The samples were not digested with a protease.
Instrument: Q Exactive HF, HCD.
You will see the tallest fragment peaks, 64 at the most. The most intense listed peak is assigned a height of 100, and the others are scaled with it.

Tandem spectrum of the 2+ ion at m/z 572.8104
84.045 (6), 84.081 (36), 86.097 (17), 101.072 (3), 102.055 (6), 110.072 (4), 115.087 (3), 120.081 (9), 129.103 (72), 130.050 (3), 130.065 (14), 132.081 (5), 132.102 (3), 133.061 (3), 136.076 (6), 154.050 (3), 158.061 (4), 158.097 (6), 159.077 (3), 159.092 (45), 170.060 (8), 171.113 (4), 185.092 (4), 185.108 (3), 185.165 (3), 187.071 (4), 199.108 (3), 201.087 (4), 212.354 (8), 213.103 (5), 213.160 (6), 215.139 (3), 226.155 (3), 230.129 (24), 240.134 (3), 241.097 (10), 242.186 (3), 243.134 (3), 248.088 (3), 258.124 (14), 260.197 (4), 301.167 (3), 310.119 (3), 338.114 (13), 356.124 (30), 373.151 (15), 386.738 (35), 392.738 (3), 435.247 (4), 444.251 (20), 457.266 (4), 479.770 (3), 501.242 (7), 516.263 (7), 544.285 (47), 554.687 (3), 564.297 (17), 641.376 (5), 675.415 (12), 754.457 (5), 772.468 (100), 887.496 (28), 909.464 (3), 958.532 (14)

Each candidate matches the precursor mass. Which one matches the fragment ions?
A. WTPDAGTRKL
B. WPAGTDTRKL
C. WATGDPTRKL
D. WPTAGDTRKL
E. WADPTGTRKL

The peptide is WADPTGTRKL (E). Matched fragment ions of the b and y series: 4 for A, 4 for B, 7 for C, 4 for D and 11 for E.

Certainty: 99%
Fragment matches:
| m/z | ion |
|---|---|
| 84.081 | immonium K-NH3 |
| 86.097 | immonium L/I |
| 132.102 | y1 |
| 159.077 | int(TG) |
| 159.092 | immonium W |
| 171.113 | int(PT-CO) |
| 187.071 | int(AD) |
| 199.108 | int(PT) |
| 230.129 | a2 |
| 242.186 | y2-H2O |
| 258.124 | b2 |
| 260.197 | y2 |
| 373.151 | b3 |
| 386.738 | y7²⁺ |
| 435.247 | y8-H2O²⁺ |
| 444.251 | y8²⁺ |
| 479.770 | y9²⁺ |
| 564.297 | parent-NH3²⁺ |
| 641.376 | int(PTGTRK) |
| 675.415 | y6 |
| 754.457 | y7-H2O |
| 772.468 | y7 |
| 887.496 | y8 |
| 958.532 | y9 |